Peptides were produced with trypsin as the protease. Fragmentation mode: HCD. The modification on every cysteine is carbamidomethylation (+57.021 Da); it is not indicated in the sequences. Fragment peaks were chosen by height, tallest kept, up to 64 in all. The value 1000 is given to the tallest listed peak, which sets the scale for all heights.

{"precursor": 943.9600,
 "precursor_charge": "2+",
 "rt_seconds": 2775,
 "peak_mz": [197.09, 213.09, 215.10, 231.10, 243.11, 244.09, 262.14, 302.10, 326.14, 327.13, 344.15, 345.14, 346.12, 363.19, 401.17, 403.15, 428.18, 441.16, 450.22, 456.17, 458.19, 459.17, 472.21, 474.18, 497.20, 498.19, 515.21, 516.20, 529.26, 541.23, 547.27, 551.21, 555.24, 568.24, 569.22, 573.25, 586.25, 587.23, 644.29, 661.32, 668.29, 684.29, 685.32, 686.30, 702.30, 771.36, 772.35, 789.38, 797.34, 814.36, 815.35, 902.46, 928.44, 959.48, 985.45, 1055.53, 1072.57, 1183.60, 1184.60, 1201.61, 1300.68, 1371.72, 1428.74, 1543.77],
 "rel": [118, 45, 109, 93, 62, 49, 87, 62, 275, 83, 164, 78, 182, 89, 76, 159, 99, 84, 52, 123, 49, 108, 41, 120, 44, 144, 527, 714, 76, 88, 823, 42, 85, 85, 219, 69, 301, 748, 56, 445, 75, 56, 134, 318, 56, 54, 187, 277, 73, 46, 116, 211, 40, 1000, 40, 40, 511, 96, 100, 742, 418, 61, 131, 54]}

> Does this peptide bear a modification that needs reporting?
Yes. What should be reported: carbamylation on the N-terminus.

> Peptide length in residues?
18 residues long.

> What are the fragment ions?
y2 = 262.14; y3 = 363.19; y4 = 450.22; y5 = 547.27; y6 = 661.32; y7 = 789.38; y8 = 902.46; y9 = 959.48; y10 = 1072.57; y11 = 1201.61; y12 = 1300.68; y13 = 1371.72; y14 = 1428.74; b3 = 345.14; b7 = 686.30; b8 = 815.35; b9 = 928.44; b10 = 985.45; y5-H2O = 529.26; y6-NH3 = 644.29; y7-H2O = 771.36; y7-NH3 = 772.35; y10-NH3 = 1055.53; y11-H2O = 1183.60; b3-H2O = 327.13; b7-H2O = 668.29; b8-H2O = 797.34; TE-H2O internal = 213.09; TE internal = 231.10; QN internal = 243.11; EN internal = 244.09; PSTD internal = 401.17; y11-H2O 13C = 1184.60

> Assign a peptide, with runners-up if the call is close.
1. (+43.01)-ATENGAVELGIQNPSTDK 98%

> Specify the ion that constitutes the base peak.
m/z: 959.48 | Ion: y9 | Description: the last 9 residues (GIQNPSTDK), charge 1+

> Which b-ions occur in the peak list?
b3, b7, b8, b9 and b10.